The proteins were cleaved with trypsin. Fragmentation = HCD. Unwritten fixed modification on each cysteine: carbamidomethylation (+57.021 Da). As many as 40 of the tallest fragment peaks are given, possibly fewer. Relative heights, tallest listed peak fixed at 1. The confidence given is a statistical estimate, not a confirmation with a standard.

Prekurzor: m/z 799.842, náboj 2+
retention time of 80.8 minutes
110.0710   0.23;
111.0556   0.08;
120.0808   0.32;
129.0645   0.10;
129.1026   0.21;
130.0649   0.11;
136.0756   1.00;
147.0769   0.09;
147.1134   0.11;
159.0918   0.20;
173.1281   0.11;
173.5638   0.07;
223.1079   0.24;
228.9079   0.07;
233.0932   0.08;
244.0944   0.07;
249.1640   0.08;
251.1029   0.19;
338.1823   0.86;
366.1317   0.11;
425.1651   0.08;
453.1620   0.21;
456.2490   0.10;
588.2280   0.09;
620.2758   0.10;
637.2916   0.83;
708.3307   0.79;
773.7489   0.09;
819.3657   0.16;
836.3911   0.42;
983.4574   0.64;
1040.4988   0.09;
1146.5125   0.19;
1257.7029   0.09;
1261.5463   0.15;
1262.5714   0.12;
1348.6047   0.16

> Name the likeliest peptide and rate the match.
YSSDYFQAPSDYR
Probability: 0.99

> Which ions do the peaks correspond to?
y2+ = 338.18 | y5+ = 637.29 | y6+ = 708.33 | y7+ = 836.39 | y8+ = 983.46 | y9+ = 1146.51 | y10+ = 1261.55 | b2+ = 251.10 | b4+ = 453.16 | y7-NH3+ = 819.37 | b2-H2O+ = 233.09 | a2+ = 223.11 | a4+ = 425.17 | int. SDY = 366.13 | immonium F = 120.08 | immonium Y = 136.08

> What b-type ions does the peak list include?
b2 and b4.

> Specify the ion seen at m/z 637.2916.
The ion observed at m/z 637.2916 is y5+. It represents the last 5 residues (PSDYR), charge 1+.